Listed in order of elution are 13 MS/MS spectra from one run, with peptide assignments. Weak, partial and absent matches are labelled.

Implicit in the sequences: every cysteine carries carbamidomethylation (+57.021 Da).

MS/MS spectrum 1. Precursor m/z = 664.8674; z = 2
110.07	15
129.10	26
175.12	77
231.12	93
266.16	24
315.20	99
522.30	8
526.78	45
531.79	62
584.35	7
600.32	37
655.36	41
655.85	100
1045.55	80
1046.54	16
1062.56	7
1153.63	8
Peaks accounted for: 110.07 imm(H); 175.12 y1; 266.16 b2; 522.30 y4; 531.79 y9²⁺; 600.32 y10²⁺; 655.36 p-H2O²⁺; 655.85 p-NH3²⁺; 1045.55 y9-NH3; 1062.56 y9
Proposed peptide: KHPGRTESIFR isolated at M+1 [90%]
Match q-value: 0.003; Taxon: Pseudomonas putida

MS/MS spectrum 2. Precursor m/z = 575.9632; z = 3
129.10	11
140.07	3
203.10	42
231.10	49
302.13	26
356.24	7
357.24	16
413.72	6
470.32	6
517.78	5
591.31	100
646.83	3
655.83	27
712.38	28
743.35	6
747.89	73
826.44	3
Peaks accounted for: 203.10 a2; 231.10 b2; 302.13 b3; 591.31 y10²⁺; 646.83 y11-H2O²⁺; 655.83 y11²⁺; 712.38 y12²⁺; 747.89 y13²⁺
Proposed peptide: TEALEPFHPDRVASR isolated at M+1 [90%]
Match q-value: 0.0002; Taxon: Pseudomonas putida

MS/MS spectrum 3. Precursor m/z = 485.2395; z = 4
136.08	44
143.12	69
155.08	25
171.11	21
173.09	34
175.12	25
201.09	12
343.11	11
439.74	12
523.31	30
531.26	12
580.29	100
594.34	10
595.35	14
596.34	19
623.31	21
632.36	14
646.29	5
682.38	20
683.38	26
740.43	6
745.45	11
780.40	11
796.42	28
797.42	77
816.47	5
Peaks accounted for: no ion series assigned
Proposed peptide: none found

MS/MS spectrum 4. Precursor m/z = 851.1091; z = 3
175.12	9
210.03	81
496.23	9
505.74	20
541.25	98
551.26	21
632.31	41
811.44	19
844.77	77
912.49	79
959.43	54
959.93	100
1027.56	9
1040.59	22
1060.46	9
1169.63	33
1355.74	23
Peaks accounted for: 175.12 y1; 496.23 b4; 505.74 b9²⁺; 541.25 b10²⁺; 632.31 b12-H2O²⁺; 811.44 y7; 844.77 p-NH3³⁺; 912.49 y8; 1027.56 y19²⁺; 1040.59 y9; 1169.63 y10; 1355.74 y12
Proposed peptide: RSHDALSENALSVEKTTGEVHLR isolated at M+2 [90%]
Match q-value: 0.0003; Taxon: Pseudomonas putida

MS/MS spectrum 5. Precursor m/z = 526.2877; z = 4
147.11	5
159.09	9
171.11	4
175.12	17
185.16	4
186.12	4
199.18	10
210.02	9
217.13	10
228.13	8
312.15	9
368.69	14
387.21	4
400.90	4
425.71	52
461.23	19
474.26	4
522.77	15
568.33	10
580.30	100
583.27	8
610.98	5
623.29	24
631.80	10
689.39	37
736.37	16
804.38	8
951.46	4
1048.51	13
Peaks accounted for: 171.11 b2; 175.12 y1; 387.21 y9³⁺; 474.26 y7²⁺; 522.77 y8-H2O²⁺; 568.33 y4; 580.30 y9²⁺
Proposed peptide: GLLQGFINVPDEHLHKQR isolated at M+1 [75%]; anything else [25%]

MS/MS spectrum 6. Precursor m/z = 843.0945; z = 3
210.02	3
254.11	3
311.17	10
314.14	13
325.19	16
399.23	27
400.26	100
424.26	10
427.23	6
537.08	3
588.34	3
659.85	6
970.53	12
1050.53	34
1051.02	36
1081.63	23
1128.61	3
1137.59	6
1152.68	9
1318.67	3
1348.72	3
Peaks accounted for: 314.14 b5; 399.23 a6; 427.23 b6; 588.34 y5; 970.53 y9; 1050.53 y20²⁺; 1128.61 y11
Proposed peptide: AGGAGIPAFYTATGYGTPVADGKEVR isolated at M+1 [60%]; anything else [40%]

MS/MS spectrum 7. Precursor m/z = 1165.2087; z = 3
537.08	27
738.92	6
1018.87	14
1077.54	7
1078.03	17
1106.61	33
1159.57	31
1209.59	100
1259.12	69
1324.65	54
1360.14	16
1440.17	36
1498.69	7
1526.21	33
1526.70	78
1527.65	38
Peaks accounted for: 1077.54 y19²⁺; 1209.59 y21²⁺; 1259.12 y22²⁺; 1324.65 y23²⁺; 1360.14 y24²⁺; 1440.17 y25²⁺; 1526.21 y27²⁺; 1526.70 y27²⁺ M+1
Proposed peptide: ALEQGDCAMVTYNLNEQAERPVLDYAAEHGK isolated at M+1 [60%]; anything else [40%]

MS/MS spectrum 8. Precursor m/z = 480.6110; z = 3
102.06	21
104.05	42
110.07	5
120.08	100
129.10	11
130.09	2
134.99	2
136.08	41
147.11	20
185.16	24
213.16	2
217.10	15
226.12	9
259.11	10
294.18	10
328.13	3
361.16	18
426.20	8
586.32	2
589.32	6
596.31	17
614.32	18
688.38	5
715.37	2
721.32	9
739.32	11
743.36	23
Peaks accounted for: 102.06 imm(E); 129.10 y1-H2O; 130.09 y1-NH3; 147.11 y1; 185.16 a2; 213.16 b2; 589.32 y5; 688.38 y6
Proposed peptide: IVPQAELVEEALK isolated at M+1 [90%]
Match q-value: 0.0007; Taxon: Pseudomonas putida

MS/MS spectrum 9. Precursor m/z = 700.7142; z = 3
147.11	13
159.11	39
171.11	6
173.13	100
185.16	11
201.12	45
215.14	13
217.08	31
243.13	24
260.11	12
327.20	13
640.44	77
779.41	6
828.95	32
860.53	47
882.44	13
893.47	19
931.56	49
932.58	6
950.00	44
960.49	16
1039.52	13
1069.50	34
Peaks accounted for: 147.11 y1; 173.13 a2; 201.12 b2; 779.41 y14²⁺; 828.95 y15²⁺; 893.47 y16²⁺; 950.00 y17²⁺
Proposed peptide: SILEVDLLTQEGRDIQAAK isolated at M+1 [90%]
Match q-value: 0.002; Taxon: Pseudomonas putida

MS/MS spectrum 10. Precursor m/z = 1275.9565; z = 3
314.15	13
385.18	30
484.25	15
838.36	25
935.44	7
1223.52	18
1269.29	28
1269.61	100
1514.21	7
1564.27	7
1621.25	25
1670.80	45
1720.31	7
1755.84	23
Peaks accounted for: 314.15 b3; 385.18 b4; 484.25 b5; 838.36 y6; 935.44 y15²⁺; 1223.52 y10; 1269.29 p-H2O³⁺; 1269.61 b12; 1514.21 y25²⁺; 1621.25 y27²⁺; 1670.80 y28²⁺; 1720.31 y29²⁺; 1755.84 y30²⁺
Proposed peptide: NAQAVVDVASWQRPAVFDFLQ(+0.98)EKGNVDEHEMHR isolated at M+2 [35%]; NAQAVVDVASWQRPAVFDFLQEKGN(+0.98)VDEHEMHR isolated at M+2 [35%]; NAQAVVDVASWQ(+0.98)RPAVFDFLQEKGNVDEHEMHR isolated at M+2 [10%]; anything else [20%]
Taxon: Pseudomonas putida

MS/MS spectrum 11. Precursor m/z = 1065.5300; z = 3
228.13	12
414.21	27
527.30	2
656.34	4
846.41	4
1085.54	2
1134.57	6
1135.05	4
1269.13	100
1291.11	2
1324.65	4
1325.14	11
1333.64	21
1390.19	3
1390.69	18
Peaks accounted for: 228.13 b2; 414.21 b3; 527.30 b4; 656.34 b5; 1134.57 y21²⁺; 1269.13 y24²⁺; 1324.65 y25-H2O²⁺; 1325.14 y25-NH3²⁺; 1333.64 y25²⁺; 1390.19 y26²⁺; 1390.69 y26²⁺ M+1
Proposed peptide: LNWLEPGDVEEALNAANAIGDDRLQQQGR isolated at M+2 [60%]; anything else [40%]

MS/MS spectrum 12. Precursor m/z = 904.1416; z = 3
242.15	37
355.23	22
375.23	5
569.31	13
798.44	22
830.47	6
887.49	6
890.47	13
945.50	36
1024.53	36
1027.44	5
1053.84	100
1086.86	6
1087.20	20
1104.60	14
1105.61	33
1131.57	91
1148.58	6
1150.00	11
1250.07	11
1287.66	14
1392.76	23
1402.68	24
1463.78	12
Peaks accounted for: 375.23 y3; 569.31 b10²⁺; 798.44 b7; 830.47 y7; 945.50 y8; 1024.53 b9; 1131.57 y9; 1287.66 y11; 1402.68 y12
Proposed peptide: NVLKDLDPELAVDGVWDNLEVVTR isolated at M+1 [90%]
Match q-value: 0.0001; Taxon: Pseudomonas putida

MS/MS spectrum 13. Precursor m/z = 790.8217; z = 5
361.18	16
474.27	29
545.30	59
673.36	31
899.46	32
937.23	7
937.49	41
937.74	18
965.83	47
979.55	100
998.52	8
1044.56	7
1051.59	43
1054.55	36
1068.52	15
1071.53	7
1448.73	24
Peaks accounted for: 361.18 y3; 474.27 y4; 545.30 y5; 673.36 y6; 1051.59 y10
Proposed peptide: SLEAVLDGFKGERFEAPGLSIDLSHIDPPALQALADR isolated at M+2 [20%]; SLEAVLDGFKGERFEAPGISIDLSHIDPPALQALADR isolated at M+2 [20%]; SLEAVLDGFKGERFEAPGISIDISHIDPPALQALADR isolated at M+2 [20%]; anything else [40%]

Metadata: organism=Pseudomonas putida KT2440. Sample conditions: strain: PaW85 (KT2440 isogenic); material: whole cells; genotype: rluA deletion; medium: M9 glucose + casamino acids; time: mid-log phase. Peptides were generated by digestion with trypsin. Acquisition was done on LTQ Orbitrap XL.